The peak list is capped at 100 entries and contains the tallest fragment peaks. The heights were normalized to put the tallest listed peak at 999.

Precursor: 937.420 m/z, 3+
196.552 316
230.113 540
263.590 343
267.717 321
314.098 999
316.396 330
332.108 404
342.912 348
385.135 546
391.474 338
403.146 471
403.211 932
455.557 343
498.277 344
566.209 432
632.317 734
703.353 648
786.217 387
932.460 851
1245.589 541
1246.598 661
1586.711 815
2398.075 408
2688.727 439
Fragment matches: 403.21 y(3) +PMR, 632.32 y(5) +TQ, 703.35 y(6) +A, 932.46 y(8) +TQ, 1245.59 y(11) +PSE, 1586.71 y(14) +PDE, 332.11 b(3) +DDT, 403.15 b(4) +A, 566.21 b(5) +Y, 314.10 b(3)-H2O, 385.14 b(4)-H2O, 230.11 int TQ, 1246.60 y(11) 13C
Rank 1: DDTAYTQVSDKPDEPSETQATQPMR
Chance of being right: 0.90
Lower-ranked matches: n/a
Elemental formula: C115H180N32O48S; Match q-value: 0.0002; Protein: Scavenger receptor class B, member 2a (scarb2a, A0A671U7Z2); Protein's organism: Sparus aurata; Observed mass: 2809.238 Da; Residues whose order the peaks leave open: D1-T3, T6-K11, P12-E14, P15-E17, T18-Q19, T21-Q22, P23-R25

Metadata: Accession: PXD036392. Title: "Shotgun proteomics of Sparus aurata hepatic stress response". Organism(s): Sparus aurata. Recorded for this sample: material: liver; trial: hypoxia; time: 48 h. Protein cleavage by trypsin. MS instrument: Q Exactive.